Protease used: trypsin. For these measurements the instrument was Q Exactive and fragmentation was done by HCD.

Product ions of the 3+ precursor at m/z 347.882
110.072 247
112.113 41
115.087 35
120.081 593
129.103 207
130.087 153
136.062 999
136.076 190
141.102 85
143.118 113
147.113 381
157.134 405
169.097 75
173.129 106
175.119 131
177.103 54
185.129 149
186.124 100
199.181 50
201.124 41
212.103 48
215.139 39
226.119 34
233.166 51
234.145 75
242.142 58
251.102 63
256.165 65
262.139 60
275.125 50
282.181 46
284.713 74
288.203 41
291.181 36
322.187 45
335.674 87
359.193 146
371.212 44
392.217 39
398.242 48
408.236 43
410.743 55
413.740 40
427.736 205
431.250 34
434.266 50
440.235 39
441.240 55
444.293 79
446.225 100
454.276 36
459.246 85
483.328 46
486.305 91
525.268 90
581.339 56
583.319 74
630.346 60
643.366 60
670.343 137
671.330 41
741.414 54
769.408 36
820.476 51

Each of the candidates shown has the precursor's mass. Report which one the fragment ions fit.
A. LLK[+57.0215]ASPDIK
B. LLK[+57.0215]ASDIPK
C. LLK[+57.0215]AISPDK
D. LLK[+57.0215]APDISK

C fits best.

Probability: 85%
Lower-ranked matches: [+57.0215]-LLKAISPDK - 5%
Interpreted peaks for the first candidate:
147.113 y1
262.139 y2
359.193 y3
446.225 y4
630.346 y6
408.236 y7++
483.328 b4
129.103 y1-H2O
130.087 y1-NH3
233.166 b4-H2O++
199.181 a2